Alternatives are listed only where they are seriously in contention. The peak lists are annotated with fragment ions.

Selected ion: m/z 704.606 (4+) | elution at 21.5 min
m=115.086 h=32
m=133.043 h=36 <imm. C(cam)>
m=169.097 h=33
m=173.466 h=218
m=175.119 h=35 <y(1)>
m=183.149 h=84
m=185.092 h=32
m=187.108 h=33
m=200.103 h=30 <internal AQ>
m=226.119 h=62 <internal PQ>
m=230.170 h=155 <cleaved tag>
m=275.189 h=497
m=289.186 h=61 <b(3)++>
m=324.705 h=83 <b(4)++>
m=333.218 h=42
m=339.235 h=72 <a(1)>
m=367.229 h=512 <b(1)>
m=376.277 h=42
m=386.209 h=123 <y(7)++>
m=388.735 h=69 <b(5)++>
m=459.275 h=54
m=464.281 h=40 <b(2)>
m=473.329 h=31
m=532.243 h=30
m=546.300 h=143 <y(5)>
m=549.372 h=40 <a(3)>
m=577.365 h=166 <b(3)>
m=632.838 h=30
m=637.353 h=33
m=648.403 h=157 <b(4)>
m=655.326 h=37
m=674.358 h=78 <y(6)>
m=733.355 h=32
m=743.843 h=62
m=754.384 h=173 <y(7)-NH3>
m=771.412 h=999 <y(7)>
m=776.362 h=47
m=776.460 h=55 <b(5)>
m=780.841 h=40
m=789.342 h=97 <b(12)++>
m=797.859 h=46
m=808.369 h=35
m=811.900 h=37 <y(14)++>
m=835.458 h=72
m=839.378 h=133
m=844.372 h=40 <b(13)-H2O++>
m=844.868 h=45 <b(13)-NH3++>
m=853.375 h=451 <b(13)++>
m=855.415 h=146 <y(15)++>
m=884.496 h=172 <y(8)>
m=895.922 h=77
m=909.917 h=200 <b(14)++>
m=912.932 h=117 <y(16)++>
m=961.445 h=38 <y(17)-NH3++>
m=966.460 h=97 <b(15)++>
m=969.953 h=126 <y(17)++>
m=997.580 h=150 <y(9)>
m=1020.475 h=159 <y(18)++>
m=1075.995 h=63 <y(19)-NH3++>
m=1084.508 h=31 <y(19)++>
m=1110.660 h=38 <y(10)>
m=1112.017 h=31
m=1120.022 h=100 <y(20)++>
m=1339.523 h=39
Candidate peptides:
  (tmt)-HPIAQTNDSDSC(cam)QIIIPQSQVGR, carrying a sodium ion in place of a proton (+21.982 Da) at an undetermined site [fairly confident, 90%]
Source protein: Rab GDP dissociation inhibitor (CTHT_0029670, G0S8F2) | Location: 326-348 | Organism: Chaetomium thermophilum | Observed mass: 2814.395 Da

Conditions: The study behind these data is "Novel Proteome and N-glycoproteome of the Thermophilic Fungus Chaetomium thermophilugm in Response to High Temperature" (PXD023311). The sample was taken from Thermochaetoides thermophila. Sample conditions: strain: CGMCC 3.17990; material: mycelium; medium: CCM medium; time: 3 days growth; temperature: 30, 50 and 55 °C mixed in one TMT set; fraction: 2. The digestion used trypsin. Instrument = Q Exactive Plus; fragmentation = HCD.